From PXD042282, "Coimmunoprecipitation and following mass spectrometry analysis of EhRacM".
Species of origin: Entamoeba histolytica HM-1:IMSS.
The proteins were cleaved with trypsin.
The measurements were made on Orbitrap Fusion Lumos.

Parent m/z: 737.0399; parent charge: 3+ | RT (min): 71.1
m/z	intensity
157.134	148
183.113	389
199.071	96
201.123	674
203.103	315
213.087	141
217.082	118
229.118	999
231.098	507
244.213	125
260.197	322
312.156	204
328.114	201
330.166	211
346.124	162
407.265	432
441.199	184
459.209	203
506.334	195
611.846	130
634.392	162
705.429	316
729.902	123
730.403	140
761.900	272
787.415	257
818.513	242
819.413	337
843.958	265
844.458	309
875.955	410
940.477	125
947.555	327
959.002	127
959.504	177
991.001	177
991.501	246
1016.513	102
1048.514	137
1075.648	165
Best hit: LDTELDANDM(+15.99)KELAQVFIK
Conf.: high
PTMs: oxidation on M10 | Intensity explained: 93% | Bond coverage: 15 of 18 | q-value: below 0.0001
Fragment annotation:
260.197 → y2
407.265 → y3
506.334 → y4
634.392 → y5
705.429 → y6
818.513 → y7
947.555 → y8
1075.648 → y9
611.846 → y10²⁺
761.900 → y13²⁺
819.413 → y14²⁺
875.955 → y15²⁺
940.477 → y16²⁺
991.001 → y17²⁺
1048.514 → y18²⁺
229.118 → b2
330.166 → b3
459.209 → b4
729.902 → y13-CH4SO²⁺
787.415 → y14-CH4SO²⁺
843.958 → y15-CH4SO²⁺
959.002 → y17-CH4SO²⁺
1016.513 → y18-CH4SO²⁺
312.156 → b3-H2O
441.199 → b4-H2O
201.123 → a2
199.071 → int DT-H2O
203.103 → int TE-CO
213.087 → int TE-H2O
217.082 → int DT
231.098 → int TE
328.114 → int DTE-H2O
346.124 → int DTE
730.403 → y13-CH4SO²⁺+i
844.458 → y15-CH4SO²⁺+i
959.504 → y17-CH4SO²⁺+i
991.501 → y17²⁺+i